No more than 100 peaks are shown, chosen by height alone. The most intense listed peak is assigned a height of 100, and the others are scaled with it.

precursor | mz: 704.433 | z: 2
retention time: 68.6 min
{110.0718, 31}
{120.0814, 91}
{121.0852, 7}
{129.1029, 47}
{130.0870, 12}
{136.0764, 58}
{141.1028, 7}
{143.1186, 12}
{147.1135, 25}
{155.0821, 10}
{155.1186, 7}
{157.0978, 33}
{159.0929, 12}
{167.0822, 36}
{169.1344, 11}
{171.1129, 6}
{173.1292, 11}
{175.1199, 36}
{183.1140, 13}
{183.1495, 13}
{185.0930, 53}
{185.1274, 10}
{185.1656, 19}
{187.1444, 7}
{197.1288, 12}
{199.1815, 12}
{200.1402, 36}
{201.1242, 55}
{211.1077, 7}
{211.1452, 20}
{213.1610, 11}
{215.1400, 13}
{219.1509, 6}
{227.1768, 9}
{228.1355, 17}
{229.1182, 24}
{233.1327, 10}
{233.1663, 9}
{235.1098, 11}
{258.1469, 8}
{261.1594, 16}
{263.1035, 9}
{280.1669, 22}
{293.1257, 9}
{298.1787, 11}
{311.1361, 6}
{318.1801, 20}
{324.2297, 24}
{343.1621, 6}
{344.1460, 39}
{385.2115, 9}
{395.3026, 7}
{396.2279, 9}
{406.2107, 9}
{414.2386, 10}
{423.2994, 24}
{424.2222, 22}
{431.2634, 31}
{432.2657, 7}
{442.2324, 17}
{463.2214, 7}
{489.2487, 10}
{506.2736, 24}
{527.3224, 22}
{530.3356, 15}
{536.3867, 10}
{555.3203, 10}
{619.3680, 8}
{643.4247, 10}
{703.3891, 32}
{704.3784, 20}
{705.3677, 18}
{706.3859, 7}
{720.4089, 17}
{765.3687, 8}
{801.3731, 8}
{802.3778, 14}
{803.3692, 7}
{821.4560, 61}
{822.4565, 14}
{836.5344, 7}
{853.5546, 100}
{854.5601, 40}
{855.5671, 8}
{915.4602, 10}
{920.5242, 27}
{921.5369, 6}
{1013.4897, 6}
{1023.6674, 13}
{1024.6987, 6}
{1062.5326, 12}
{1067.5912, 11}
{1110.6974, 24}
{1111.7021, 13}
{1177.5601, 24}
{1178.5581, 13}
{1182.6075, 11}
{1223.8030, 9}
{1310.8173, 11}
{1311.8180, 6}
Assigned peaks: 147.1135 = y(1) | 261.1594 = y(2) | 318.1801 = y(3) | 431.2634 = y(4) | 530.3356 = y(5) | 643.4247 = y(6) | 853.5546 = y(8) | 1023.6674 = y(10) | 1110.6974 = y(11) | 1310.8173 = y(13) | 185.0930 = b(2) | 298.1787 = b(3) | 385.2115 = b(4) | 442.2324 = b(5) | 555.3203 = b(6) | 129.1029 = y(1)-H2O | 130.0870 = y(1)-NH3 | 414.2386 = y(4)-NH3 | 836.5344 = y(8)-NH3 | 167.0822 = b(2)-H2O | 280.1669 = b(3)-H2O | 424.2222 = b(5)-H2O | 157.0978 = a(2) | 527.3224 = a(6) | 258.1469 = int(LSG) | 324.2297 = int(IPL) | 423.2994 = int(PLLV) | 536.3867 = int(PLLVL) | 432.2657 = y(4)+i | 854.5601 = y(8)+i | 855.5671 = y(8)+2i | 1111.7021 = y(11)+i | 1311.8180 = y(13)+i
Top hit: PSLSGIPLLVLGNK
Estimated probability: 99%
Other candidates: none found
Calculated monoisotopic mass: 1406.8497 Da
Explained intensity: 39%
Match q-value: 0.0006
Neutral mass: 1406.851 Da
Order not fixed by the main ion series: P7-L8

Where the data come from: The proteins were cleaved with trypsin. Which fragmentation method? HCD.